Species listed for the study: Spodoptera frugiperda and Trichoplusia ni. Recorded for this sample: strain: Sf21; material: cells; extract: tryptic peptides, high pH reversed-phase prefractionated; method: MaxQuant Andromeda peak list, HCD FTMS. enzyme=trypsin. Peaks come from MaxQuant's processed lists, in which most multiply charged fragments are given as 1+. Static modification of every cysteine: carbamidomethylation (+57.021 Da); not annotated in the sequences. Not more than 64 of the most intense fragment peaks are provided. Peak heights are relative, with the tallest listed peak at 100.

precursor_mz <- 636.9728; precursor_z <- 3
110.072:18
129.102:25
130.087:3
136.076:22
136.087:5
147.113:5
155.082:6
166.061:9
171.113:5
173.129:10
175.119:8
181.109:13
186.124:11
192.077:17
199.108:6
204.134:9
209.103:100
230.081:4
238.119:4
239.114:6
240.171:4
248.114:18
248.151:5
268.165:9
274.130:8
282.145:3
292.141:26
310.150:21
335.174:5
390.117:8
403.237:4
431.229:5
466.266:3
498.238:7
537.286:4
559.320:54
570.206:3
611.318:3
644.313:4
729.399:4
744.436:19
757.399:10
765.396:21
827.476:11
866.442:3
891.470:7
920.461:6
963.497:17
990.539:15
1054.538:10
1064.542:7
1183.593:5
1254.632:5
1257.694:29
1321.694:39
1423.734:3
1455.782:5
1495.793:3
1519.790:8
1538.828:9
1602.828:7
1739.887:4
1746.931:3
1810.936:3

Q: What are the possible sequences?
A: AHT[Phospho]PTPGIYM[Oxidation]GKPTVSR [90%] or AHTPT[Phospho]PGIYM[Oxidation]GKPTVSR [5%]
The doubt is over which residue is modified.

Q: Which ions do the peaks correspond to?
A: 110.072 is H immonium; 136.076 is Y immonium; 155.082 is internal PG; 171.113 is internal GI; 175.119 is y(1)+; 181.109 is a(2)+; 186.124 is internal GK; 199.108 is internal PT; 209.103 is b(2)+; 268.165 is internal PGI; 292.141 is b(3)-H3PO4+; 390.117 is b(3)+; 431.229 is internal PGIY; 466.266 is internal PTPGI; 559.320 is y(5)+; 570.206 is b(5)-H2O+; 644.313 is b(7)-H3PO4+; 744.436 is y(7)+; 757.399 is b(8)-H3PO4+; 827.476 is y(8)-CH4SO+; 891.470 is y(8)+; 920.461 is b(9)-H3PO4+; 990.539 is y(9)-CH4SO+; 1054.538 is y(9)+; 1257.694 is y(12)-CH4SO+; 1321.694 is y(12)+; 1519.790 is y(14)+; 1602.828 is y(15)-H3PO4+; 1739.887 is y(16)-H3PO4+

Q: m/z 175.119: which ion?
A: m/z 175.119 = y(1)+; the last residue (R), charge 1+.

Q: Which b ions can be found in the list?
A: b2 and b3.

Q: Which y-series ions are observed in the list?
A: y1, y5, y7, y8, y9, y12 and y14.

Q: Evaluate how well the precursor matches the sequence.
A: Theoretical m/z 636.9728; mass error 0.0 ppm.